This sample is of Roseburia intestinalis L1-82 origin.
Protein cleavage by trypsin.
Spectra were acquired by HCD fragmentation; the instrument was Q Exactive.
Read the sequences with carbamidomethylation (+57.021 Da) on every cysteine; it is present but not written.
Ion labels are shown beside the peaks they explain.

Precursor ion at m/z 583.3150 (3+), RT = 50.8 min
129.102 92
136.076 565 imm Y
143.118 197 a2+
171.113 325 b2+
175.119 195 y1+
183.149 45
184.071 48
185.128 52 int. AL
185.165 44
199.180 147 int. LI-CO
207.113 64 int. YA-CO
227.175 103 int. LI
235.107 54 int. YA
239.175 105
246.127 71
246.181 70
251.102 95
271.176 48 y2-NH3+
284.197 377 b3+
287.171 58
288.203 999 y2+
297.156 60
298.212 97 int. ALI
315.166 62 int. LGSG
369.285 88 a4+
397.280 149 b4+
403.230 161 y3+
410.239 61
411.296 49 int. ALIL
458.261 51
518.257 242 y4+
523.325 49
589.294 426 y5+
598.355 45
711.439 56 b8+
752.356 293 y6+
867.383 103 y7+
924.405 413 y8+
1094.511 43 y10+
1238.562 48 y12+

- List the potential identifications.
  {"VALILGSGLGDYADDIR": "secure, 99%"}